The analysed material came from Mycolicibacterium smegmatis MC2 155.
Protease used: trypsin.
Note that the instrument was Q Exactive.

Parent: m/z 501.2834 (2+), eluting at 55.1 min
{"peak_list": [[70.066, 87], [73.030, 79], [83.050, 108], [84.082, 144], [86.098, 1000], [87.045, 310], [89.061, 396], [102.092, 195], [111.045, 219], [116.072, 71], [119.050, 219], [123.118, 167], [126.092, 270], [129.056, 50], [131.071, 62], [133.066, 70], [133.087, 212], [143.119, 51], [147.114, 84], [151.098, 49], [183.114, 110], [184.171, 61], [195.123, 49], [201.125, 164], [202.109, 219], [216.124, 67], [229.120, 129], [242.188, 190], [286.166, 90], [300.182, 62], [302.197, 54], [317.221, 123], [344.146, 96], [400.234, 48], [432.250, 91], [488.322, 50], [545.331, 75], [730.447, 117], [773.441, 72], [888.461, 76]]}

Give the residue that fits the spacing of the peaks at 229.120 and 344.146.
Measured gap 115.026 versus residue mass 115.027: a match to aspartate (D).

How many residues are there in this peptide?
9 residues in total.

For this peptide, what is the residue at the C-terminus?
K = lysine.

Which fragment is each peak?
147.11 is y1 +K, 317.22 is y3 +GI, 432.25 is y4 +D, 545.33 is y5 +I, 773.44 is y7 +DL, 888.46 is y8 +D, 229.12 is b2 +LD, 344.15 is b3 +D, 242.19 is y2-H2O, 201.13 is a2, 84.08 is Imm-K-NH3, 86.10 is Imm-L/I

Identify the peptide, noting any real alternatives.
* LDDLIDGIK (99%)

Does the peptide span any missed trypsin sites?
Missed cleavages: none.

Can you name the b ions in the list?
b2 and b3.